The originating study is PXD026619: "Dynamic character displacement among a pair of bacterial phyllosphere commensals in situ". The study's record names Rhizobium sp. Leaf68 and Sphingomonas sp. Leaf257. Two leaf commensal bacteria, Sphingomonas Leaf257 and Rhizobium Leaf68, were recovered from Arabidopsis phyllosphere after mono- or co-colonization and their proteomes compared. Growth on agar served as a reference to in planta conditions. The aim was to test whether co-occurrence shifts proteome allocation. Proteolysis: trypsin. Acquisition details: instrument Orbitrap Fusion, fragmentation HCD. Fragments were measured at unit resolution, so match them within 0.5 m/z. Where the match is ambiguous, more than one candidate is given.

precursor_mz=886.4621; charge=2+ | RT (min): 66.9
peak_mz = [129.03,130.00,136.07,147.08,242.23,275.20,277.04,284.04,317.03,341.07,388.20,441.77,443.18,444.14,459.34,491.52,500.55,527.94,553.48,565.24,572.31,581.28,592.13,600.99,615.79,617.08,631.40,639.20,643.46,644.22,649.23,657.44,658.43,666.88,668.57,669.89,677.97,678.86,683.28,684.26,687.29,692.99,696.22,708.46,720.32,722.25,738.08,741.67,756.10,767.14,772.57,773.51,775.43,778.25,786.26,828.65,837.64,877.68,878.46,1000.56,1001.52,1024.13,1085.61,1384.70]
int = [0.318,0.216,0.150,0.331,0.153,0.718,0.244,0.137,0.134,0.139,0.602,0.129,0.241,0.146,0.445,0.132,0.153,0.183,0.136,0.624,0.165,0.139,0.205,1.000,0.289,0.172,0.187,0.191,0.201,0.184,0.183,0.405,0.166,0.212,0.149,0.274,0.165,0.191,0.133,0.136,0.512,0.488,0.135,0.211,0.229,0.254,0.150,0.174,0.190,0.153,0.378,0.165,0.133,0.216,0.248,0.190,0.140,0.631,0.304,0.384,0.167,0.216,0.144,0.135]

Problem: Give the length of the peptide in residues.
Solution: 18 residues in total.

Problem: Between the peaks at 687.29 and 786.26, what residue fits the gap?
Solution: The gap equals 98.97 and corresponds to valine (V), which has a residue mass of 99.07.

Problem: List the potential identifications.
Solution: RSEAAGDVVDEAIAIGAK (confident)

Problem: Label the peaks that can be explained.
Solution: 147.08 (y1), 275.20 (y3), 388.20 (y4), 459.34 (y5), 643.46 (y7), 772.57 (y8), 1085.61 (y11), 687.29 (b7), 786.26 (b8), 1000.56 (b10), 565.24 (b11++), 657.44 (b13++), 1384.70 (b14), 692.99 (b14++), 129.03 (a1), 572.31 (b6 or y6), 600.99 (y12++ or b12++), 877.68 (parent-H2O++), 773.51 (y8 isotope), 1001.52 (b10 isotope)

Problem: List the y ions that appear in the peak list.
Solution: y1, y3, y4, y5, y7, y8 and y11.

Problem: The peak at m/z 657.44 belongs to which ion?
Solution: m/z 657.44 = b13++; the first 13 residues (RSEAAGDVVDEAI), charge 2+.

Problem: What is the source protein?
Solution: CoA-binding protein (N4G62_08610, A0ABU5LQT4, Sphingomonas sanguinis), residues 82 to 99.